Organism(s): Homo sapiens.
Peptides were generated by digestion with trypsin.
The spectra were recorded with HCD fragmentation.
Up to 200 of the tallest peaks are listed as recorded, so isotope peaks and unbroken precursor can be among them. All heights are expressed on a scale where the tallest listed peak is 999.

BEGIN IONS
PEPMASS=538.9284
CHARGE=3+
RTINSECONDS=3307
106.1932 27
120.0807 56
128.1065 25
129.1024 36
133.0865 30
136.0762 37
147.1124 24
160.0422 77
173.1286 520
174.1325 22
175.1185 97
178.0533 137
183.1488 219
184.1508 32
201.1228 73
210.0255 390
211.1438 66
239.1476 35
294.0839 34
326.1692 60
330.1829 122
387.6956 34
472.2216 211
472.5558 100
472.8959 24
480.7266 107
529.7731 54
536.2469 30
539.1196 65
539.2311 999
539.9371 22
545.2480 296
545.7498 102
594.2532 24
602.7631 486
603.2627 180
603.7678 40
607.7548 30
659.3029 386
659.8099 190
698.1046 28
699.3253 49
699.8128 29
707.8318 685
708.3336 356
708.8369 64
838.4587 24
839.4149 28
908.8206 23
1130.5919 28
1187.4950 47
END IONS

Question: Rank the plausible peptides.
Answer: SIPLDEGEDEAQRR
Probability correct: 99%
Next best: none

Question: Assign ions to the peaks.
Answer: 173.1286: a(2), 174.1325: a(2) isotope, 175.1185: y(1), 183.1488: internal-IP-CO, 184.1508: internal-IP-CO isotope, 201.1228: b(2), 211.1438: internal-IP, 326.1692: internal-PLD, 330.1829: y(5)^2, 387.6956: y(6)^2, 472.2216: y(12)^3, 472.5558: y(12)^3 isotope, 480.7266: y(8)^2, 536.2469: y(9)-H2O^2, 545.2480: y(9)^2, 545.7498: y(9)^2 isotope, 594.2532: y(10)-NH3^2, 602.7631: y(10)^2, 603.2627: y(10)^2 isotope, 603.7678: y(10)^2 2nd isotope, 659.3029: y(11)^2, 659.8099: y(11)^2 isotope, 707.8318: y(12)^2, 708.3336: y(12)^2 isotope, 708.8369: y(12)^2 2nd isotope, 1187.4950: y(10)-NH3